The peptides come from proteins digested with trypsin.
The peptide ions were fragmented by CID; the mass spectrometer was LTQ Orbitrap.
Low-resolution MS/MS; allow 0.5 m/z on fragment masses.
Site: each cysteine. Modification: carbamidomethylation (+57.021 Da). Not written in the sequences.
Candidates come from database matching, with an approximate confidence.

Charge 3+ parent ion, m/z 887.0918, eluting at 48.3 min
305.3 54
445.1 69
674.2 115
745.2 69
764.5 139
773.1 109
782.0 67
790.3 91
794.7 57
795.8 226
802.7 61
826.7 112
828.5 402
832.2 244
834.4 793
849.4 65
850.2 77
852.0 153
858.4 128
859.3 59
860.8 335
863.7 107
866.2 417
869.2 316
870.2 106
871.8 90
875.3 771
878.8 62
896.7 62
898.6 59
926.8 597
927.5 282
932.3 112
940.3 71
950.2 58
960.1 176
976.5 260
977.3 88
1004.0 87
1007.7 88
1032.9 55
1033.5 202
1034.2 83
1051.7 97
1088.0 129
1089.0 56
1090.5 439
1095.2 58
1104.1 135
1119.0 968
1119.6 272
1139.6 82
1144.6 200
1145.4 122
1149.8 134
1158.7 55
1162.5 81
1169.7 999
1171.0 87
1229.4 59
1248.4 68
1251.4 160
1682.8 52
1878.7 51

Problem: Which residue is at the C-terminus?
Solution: That is lysine (K).

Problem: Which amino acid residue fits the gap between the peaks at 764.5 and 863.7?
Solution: The residue mass of valine (V) is 99.1, which matches the gap of 99.2.

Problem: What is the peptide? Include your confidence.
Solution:
  GTYTGNNVDFTNDIFHVANLGFDK, 99%

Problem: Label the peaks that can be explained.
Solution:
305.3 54 ?
445.1 69 ?
674.2 115 ?
745.2 69 y13 2+
764.5 139 y7
773.1 109 ?
782.0 67 ?
790.3 91 b8-NH3
794.7 57 ?
795.8 226 y14 2+
802.7 61 ?
826.7 112 ?
828.5 402 y22-H2O 3+
832.2 244 ?
834.4 793 y22 3+
849.4 65 ?
850.2 77 ?
852.0 153 ?
858.4 128 ?
859.3 59 ?
860.8 335 ?
863.7 107 y8
866.2 417 ?
869.2 316 y15 2+
870.2 106 ?
871.8 90 ?
875.3 771 ?
878.8 62 ?
896.7 62 ?
898.6 59 ?
926.8 597 y16 2+
927.5 282 ?
932.3 112 ?
940.3 71 ?
950.2 58 ?
960.1 176 ?
976.5 260 y17 2+
977.3 88 ?
1004.0 87 ?
1007.7 88 ?
1032.9 55 ?
1033.5 202 y18 2+
1034.2 83 ?
1051.7 97 ?
1088.0 129 ?
1089.0 56 ?
1090.5 439 y19 2+
1095.2 58 ?
1104.1 135 ?
1119.0 968 y20 2+
1119.6 272 ?
1139.6 82 ?
1144.6 200 ?
1145.4 122 ?
1149.8 134 ?
1158.7 55 ?
1162.5 81 ?
1169.7 999 y21 2+
1171.0 87 ?
1229.4 59 ?
1248.4 68 ?
1251.4 160 y22 2+
1682.8 52 ?
1878.7 51 b17-NH3

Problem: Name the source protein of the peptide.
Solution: Radical SAM core domain-containing protein (C8U37_1309, A0A2T5I8U1), residues 268 to 291.

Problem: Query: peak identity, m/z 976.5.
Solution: The peak at m/z 976.5 belongs to y17 2+, i.e. the last 17 residues (VDFTNDIFHVANLGFDK), charge 2+.

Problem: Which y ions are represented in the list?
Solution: y7, y8, y13, y14, y15, y16, y17, y18, y19, y20, y21 and y22.

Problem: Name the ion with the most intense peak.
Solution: For m/z 1169.7, the assignment is y21 2+: the last 21 residues (TGNNVDFTNDIFHVANLGFDK), charge 2+.